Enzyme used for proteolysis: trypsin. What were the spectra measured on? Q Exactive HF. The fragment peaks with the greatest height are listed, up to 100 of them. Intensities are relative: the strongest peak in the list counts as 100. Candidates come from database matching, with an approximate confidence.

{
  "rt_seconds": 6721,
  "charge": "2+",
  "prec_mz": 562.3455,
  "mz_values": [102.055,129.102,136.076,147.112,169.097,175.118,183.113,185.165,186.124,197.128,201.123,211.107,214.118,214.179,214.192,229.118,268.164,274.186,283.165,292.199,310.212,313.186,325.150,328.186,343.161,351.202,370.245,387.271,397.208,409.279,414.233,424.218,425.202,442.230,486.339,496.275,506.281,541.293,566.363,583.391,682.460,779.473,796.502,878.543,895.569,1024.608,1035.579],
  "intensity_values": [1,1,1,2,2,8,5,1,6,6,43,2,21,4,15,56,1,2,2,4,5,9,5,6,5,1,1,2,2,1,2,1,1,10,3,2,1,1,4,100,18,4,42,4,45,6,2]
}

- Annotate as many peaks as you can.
  175.118 is y_1+ +R, 274.186 is y_2+ +V, 387.271 is y_3+ +I, 486.339 is y_4+ +V, 583.391 is y_5+ +P, 292.199 is y_5++, 682.460 is y_6+ +V, 796.502 is y_7+ +N, 895.569 is y_8+ +V, 1024.608 is y_9+ +E, 229.118 is b_2+ +VE, 328.186 is b_3+ +V, 442.230 is b_4+ +N, 541.293 is b_5+ +V, 370.245 is y_3-NH3+, 566.363 is y_5-NH3+, 779.473 is y_7-NH3+, 878.543 is y_8-NH3+, 211.107 is b_2-H2O+, 424.218 is b_4-H2O+, 425.202 is b_4-NH3+, 201.123 is a_2+, 414.233 is a_4+, 186.124 is internal-VN-CO, 197.128 is internal-VP, 214.118 is internal-VN, 310.212 is internal-PVI, 313.186 is internal-VNV, 325.150 is internal-EVN-H2O, 343.161 is internal-EVN, 409.279 is internal-VPVI, 102.055 is immonium E

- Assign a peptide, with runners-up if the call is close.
  VEVNVPVIVR (prob. 0.99)

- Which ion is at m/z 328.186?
  What appears at m/z 328.186 is b_3+, namely the first 3 residues (VEV), charge 1+.

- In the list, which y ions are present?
  y1, y2, y3, y4, y5, y6, y7, y8 and y9.